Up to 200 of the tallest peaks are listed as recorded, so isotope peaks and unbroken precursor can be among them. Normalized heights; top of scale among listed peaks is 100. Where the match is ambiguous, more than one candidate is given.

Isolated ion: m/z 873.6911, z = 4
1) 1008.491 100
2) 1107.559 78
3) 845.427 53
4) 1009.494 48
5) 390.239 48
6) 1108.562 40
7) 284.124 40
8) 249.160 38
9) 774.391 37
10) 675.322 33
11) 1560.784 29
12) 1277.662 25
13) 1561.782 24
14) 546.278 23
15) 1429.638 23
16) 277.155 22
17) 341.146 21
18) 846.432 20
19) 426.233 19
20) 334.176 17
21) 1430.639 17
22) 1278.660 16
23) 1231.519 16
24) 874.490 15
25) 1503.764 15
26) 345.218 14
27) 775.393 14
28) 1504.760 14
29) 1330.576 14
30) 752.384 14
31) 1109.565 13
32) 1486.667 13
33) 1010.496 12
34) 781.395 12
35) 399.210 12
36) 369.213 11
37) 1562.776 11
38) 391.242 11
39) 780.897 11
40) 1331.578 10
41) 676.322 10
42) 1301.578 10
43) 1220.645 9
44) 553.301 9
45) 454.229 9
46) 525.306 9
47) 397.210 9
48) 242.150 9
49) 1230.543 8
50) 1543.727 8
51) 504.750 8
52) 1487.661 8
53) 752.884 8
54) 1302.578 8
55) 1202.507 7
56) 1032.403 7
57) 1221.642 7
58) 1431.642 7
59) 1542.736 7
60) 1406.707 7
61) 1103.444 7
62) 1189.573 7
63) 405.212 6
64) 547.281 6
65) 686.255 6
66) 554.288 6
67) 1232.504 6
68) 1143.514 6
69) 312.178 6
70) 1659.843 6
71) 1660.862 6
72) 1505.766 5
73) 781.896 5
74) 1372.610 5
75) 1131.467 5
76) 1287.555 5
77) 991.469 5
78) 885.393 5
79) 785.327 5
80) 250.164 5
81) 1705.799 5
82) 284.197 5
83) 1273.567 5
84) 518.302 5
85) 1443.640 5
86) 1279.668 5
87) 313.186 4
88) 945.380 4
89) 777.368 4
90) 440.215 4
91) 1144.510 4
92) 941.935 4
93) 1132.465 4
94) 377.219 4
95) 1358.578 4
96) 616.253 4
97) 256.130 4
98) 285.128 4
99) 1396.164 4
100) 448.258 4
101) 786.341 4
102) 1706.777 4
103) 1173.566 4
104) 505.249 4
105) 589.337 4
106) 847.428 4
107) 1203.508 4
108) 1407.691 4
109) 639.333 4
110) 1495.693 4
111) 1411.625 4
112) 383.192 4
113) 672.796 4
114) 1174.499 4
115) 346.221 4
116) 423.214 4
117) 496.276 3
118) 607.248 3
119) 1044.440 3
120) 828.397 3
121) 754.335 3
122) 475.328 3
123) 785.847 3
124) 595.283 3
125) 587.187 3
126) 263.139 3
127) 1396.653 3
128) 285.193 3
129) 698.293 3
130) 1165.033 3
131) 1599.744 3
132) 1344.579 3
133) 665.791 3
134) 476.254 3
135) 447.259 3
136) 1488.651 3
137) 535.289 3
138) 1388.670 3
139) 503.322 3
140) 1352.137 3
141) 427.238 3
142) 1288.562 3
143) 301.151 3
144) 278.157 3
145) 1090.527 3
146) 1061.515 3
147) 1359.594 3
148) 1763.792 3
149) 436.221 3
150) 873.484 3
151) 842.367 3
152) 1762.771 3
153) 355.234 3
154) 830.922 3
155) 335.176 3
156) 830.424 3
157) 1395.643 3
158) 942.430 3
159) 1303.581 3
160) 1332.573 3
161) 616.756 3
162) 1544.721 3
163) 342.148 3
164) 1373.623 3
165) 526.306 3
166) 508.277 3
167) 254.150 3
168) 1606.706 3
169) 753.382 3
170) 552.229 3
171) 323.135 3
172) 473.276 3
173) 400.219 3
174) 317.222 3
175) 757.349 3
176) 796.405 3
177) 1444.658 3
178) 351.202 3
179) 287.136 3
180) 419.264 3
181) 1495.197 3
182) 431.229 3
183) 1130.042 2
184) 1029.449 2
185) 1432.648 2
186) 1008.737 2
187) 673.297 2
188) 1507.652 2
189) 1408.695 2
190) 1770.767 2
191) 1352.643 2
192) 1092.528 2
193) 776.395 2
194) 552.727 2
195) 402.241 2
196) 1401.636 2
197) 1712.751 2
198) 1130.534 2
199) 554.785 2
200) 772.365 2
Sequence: LLYLGAASGTTVSHC[Carbamidomethyl]SDVVGPEGIVYAVEFSHR
Estimated confidence: 90%
Other contenders: -
Mods: carbamidomethylation on C15; Elemental formula: C155H239N41O49S; Calculated monoisotopic mass: 3490.7191 Da; Intensity explained: 64%; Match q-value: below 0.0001; Protein: rRNA 2'-O-methyltransferase fibrillarin (fib-1, Q22053); Location: 194-226; Organism: Caenorhabditis elegans; Measured neutral mass: 3490.735 Da; Order taken from the database: L1-Y3, G5-S8, G9-V18, H32-R33
Annotation: 312.178 [y2], 399.210 [y3], 546.278 [y4], 675.322 [y5], 774.391 [y6], 845.427 [y7], 423.214 [y7(2+)], 1008.491 [y8], 504.750 [y8(2+)], 1107.559 [y9], 554.288 [y9(2+)], 1220.645 [y10], 1277.662 [y11], 639.333 [y11(2+)], 1406.707 [y12], 1503.764 [y13], 752.384 [y13(2+)], 1560.784 [y14], 780.897 [y14(2+)], 1659.843 [y15], 830.424 [y15(2+)], 1352.137 [y25(2+)], 390.239 [b3], 503.322 [b4], 828.397 [y7-NH3], 991.469 [y8-NH3], 1090.527 [y9-NH3], 1542.736 [y30-H2O(2+)], 475.328 [a4], 242.150 [int(LGA)], 249.160 [int(LY-CO)], 254.150 [int(VGP)], 263.139 [int(VY)], 277.155 [int(LY)], 284.124 [int(GPE)], 287.136 [int(GAAS)], 313.186 [int(LGAA)], 334.176 [int(YLG)], 341.146 [int(GPEG)], 383.192 [int(VGPE)], 397.210 [int(PEGI)], 405.212 [int(YLGA)], 447.259 [int(LYLG)], 496.276 [int(PEGIV)], 250.164 [int(LY-CO)+i], 278.157 [int(LY)+i], 285.128 [int(GPE)+i], 335.176 [int(YLG)+i], 342.148 [int(GPEG)+i], 391.242 [b3+i], 505.249 [y8(2+)+i], 547.281 [y4+i], 554.785 [y9(2+)+i], 676.322 [y5+i], 752.884 [y13(2+)+i], 753.382 [y13(2+)+2i], 775.393 [y6+i], 776.395 [y6+2i], 781.395 [y14(2+)+i], 781.896 [y14(2+)+2i], 830.922 [y15(2+)+i], 846.432 [y7+i], 847.428 [y7+2i], 1009.494 [y8+i], 1010.496 [y8+2i], 1108.562 [y9+i], 1109.565 [y9+2i], 1221.642 [y10+i], 1278.660 [y11+i], 1279.668 [y11+2i], 1352.643 [y25(2+)+i], 1504.760 [y13+i], 1505.766 [y13+2i], 1561.782 [y14+i], 1562.776 [y14+2i]

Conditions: The study covers Caenorhabditis elegans and Homo sapiens. Enzyme: trypsin. Acquisition details: instrument Q Exactive HF, fragmentation HCD.